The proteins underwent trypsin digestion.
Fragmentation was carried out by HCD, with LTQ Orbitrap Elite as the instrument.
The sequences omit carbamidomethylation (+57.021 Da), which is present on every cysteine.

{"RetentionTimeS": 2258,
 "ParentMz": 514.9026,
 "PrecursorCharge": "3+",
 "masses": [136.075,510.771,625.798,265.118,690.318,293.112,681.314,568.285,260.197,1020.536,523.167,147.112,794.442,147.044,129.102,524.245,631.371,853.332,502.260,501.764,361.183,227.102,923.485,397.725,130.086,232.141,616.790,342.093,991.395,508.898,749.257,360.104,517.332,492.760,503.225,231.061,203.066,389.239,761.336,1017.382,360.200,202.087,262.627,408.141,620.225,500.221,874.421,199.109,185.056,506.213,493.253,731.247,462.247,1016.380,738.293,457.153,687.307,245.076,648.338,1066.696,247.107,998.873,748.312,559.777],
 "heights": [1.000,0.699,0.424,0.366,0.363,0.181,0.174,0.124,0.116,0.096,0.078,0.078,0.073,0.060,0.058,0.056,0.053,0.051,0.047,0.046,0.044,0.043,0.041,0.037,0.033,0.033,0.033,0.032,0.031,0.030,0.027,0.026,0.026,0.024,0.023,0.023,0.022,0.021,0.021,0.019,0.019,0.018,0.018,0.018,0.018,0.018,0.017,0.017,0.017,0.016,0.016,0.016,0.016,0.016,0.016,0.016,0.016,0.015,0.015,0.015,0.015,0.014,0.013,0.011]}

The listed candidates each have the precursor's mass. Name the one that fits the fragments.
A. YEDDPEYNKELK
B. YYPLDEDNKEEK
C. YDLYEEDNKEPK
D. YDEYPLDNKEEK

A, i.e. YEDDPEYNKELK. Matched b and y ion counts: 19 for A, 2 for B, 2 for C and 4 for D.

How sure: firm, 99%
Labelled peaks: y1-H2O 129.102, y1-NH3 130.086, imm(Y) 136.075, y1 147.112, PE-CO internal 199.109, DD-CO internal 203.066, PE internal 227.102, DD internal 231.061, ED internal 245.076, y2 260.197, a2 265.118, b2 293.112, EDD-H2O internal 342.093, EDD internal 360.104, y3 389.239, y6 2+ 397.725, b3 408.141, EDDP internal 457.153, y7 2+ 462.247, y8-H2O 2+ 501.764, y8-NH3 2+ 502.260, precursor-H2O 3+ 508.898, y8 2+ 510.771, y4 517.332, b4 523.167, y9-NH3 2+ 559.777, y9 2+ 568.285, y10-H2O 2+ 616.790, b5 620.225, y10 2+ 625.798, y5 631.371, y11-H2O 2+ 681.314, y11 2+ 690.318, b6-H2O 731.247, b6 749.257, y6 794.442, y7 923.485, y8 1020.536